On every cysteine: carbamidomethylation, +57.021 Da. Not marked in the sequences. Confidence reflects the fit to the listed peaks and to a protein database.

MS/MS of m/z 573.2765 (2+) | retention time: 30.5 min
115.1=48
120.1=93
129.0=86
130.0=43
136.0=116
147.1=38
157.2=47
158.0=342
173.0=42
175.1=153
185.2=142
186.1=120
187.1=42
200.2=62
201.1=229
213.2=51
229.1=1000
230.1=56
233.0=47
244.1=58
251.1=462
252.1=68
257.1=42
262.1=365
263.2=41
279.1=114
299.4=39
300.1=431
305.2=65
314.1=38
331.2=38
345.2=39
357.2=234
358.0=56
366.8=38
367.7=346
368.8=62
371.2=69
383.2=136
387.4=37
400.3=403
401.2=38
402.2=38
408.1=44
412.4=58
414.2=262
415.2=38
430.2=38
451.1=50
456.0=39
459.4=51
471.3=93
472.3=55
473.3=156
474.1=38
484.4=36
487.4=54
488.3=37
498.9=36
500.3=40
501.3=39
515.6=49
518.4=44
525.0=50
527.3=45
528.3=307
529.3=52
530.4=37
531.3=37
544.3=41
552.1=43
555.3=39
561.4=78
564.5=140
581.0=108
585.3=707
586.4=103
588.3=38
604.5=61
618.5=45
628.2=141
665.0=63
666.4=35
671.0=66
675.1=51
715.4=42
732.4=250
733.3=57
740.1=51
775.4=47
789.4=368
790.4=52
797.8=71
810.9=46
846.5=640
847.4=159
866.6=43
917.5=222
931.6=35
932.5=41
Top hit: (+43.01)-GGAAGGFGGAPQR
Match confidence: high, 90%
Monoisotopic mass: 1144.5374 Da; Precursor mass error: +0.9 ppm; Matched intensity: 56%; Bond coverage: 10 of 12; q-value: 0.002; Measured neutral mass: 1144.538 Da
Fragment assignments:
175.1 → y1 +R
400.3 → y3 +PQ
471.3 → y4 +A
528.3 → y5 +G
585.3 → y6 +G
732.4 → y7 +F
789.4 → y8 +G
846.5 → y9 +G
917.5 → y10 +A
158.0 → b2 +(+43.01)-GG
229.1 → b3 +A
300.1 → b4 +A
357.2 → b5 +G
414.2 → b6 +G
383.2 → y3-NH3
201.1 → a3
564.5 → prec-H2O++
120.1 → F immonium
401.2 → y3 isotope
415.2 → b6 isotope
529.3 → y5 isotope
586.4 → y6 isotope
733.3 → y7 isotope
790.4 → y8 isotope
847.4 → y9 isotope

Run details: Species in the dataset: Rhizobium sp. Leaf68 and Sphingomonas sp. Leaf257. Digestion of the proteins employed trypsin. Acquisition: HCD on Orbitrap Fusion. Low-resolution MS/MS; allow 0.5 m/z on fragment masses.